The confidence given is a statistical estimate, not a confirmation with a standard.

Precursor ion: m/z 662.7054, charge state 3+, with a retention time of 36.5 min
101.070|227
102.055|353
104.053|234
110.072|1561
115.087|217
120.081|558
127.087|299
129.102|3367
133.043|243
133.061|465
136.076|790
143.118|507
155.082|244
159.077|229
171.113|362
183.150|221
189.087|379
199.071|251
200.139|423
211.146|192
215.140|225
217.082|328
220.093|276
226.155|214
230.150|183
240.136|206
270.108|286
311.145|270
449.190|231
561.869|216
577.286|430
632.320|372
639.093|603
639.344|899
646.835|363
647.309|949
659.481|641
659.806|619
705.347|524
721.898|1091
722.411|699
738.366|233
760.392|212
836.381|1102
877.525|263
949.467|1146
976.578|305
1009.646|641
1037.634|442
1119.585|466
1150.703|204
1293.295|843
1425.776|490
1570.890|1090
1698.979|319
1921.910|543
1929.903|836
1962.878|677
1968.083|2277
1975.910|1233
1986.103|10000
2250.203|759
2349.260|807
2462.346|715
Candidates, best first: {"DTAKKPIIGILMQKC[+57.0215]RN": "99%"}
PTMs: carbamidomethylation on C15 | Calculated mass: 1985.0914 Da | Error: +1.5 ppm | Share of listed intensity explained: 43% | Backbone bonds with an ion: 11 of 16 | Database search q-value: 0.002 | Protein's organism: Homo sapiens | Measured neutral mass: 1985.094 Da
Identified fragments:
133.06: y1 +N
449.19: y3 +C[+57.0215]R
577.29: y4 +K
705.35: y5 +Q
836.38: y6 +M
949.47: y7 +L
1119.59: y9 +GI
721.90: y12^2 +PII
1570.89: y13 +K
1698.98: y14 +K
217.08: b2 +DT
1037.63: b10
1150.70: b11 +L
1425.78: y12-NH3
199.07: b2-H2O
270.11: b3-H2O
189.09: a2
1986.10: parent
101.07: immonium Q
104.05: immonium M
133.04: immonium C(cam)

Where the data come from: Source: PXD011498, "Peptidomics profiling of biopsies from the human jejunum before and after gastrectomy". Taxonomy: Homo sapiens. Sample details: material: jejunum biopsy tissue; extract: peptides, guanidine HCl homogenate, acetonitrile precipitation, HLB solid phase extraction, reduced and alkylated. No protease was used to prepare these peptides. Instrument | Q Exactive.